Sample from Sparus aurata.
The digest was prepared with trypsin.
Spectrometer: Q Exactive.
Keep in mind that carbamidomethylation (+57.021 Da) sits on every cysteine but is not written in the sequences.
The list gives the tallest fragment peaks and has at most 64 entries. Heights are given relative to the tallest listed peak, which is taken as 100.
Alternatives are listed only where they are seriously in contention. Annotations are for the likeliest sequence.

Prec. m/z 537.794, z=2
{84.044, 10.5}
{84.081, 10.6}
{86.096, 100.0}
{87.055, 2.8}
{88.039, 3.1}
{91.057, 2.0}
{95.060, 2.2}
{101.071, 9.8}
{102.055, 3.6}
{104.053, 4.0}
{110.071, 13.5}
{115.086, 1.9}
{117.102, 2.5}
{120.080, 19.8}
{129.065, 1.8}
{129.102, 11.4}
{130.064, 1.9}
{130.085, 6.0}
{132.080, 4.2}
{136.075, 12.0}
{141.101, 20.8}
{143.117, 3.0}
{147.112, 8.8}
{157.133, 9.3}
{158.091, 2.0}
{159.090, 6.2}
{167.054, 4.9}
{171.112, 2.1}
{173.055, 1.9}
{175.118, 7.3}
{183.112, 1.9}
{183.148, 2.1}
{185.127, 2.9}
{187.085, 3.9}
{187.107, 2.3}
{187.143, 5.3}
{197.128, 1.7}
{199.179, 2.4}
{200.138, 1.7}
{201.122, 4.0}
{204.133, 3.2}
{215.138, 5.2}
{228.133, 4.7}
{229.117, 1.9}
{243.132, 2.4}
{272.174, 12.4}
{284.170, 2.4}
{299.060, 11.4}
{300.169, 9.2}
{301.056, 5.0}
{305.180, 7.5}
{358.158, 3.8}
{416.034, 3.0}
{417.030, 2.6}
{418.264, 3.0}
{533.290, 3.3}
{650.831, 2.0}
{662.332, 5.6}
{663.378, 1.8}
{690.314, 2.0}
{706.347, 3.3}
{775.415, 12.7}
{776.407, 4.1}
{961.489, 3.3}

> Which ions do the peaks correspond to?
{"y1 +K": 147.112, "y2 +G": 204.133, "y3 +T": 305.180, "y4 +I": 418.264, "y5 +D": 533.290, "y6 +E": 662.332, "y7 +I": 775.415, "y8 +W": 961.489, "b2 +IW": 300.169, "y1-H2O": 129.102, "y1-NH3": 130.085, "y2-NH3": 187.107, "y4-NH3 2+": 201.122, "a2": 272.174, "internal IT-CO": 187.143, "internal IT-H2O": 197.128, "internal IT": 215.138, "internal DI": 229.117, "internal IE": 243.132, "internal IED": 358.158, "E-H2O immonium": 84.044, "K-NH3 immonium": 84.081, "L/I immonium": 86.096, "D immonium": 88.039, "E immonium": 102.055, "W immonium": 159.090}

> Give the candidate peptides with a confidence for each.
IWIEDITGK
Match probability: 99%